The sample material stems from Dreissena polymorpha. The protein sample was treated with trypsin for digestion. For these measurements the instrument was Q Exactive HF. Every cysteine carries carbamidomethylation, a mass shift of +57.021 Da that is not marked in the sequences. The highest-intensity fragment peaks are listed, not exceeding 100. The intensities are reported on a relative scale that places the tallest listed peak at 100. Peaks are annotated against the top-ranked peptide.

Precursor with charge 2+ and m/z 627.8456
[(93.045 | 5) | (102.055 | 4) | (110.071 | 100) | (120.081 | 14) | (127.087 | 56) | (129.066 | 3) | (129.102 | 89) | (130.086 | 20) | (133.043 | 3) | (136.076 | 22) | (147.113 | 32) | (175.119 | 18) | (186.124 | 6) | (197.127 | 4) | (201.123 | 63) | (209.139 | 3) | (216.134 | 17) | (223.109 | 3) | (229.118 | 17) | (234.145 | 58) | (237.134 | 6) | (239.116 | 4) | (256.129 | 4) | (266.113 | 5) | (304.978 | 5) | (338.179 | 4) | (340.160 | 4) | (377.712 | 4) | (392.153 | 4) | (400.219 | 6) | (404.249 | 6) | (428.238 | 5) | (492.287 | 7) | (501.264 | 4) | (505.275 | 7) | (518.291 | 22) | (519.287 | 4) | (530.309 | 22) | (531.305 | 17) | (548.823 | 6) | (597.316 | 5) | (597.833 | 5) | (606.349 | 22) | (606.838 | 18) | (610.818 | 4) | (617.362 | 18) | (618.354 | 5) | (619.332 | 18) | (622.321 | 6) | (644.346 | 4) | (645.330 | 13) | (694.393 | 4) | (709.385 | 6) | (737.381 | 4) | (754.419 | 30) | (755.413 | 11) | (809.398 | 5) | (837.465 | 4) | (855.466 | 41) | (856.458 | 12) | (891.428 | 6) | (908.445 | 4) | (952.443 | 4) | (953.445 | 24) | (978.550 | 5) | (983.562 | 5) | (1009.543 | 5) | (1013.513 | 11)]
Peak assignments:
imm H	110.07
y1-H2O+	129.10
y1-NH3+	130.09
y1+	147.11
a2+	201.12
internal HV-CO	209.14
y2-H2O+	216.13
b2+	229.12
y2+	234.15
internal HV	237.13
internal TH	239.12
internal THV	338.18
y7++	377.71
b3+	400.22
y4+	404.25
y8++	428.24
b4+	501.26
y9-NH3++	505.28
y5+	518.29
y6+	617.36
parent-NH3++	619.33
b6+	737.38
y7+	754.42
y8-H2O+	837.47
y8+	855.47
b8-NH3+	891.43
b8+	908.45
y9-NH3+	1009.54
Suggested sequence: DLK(carb)THVNGISK (confidence 65%); alternatively (carb)-DLKTHVNGISK (confidence 20%)
The fragments leave the site open.
Observed mass: 1253.677 Da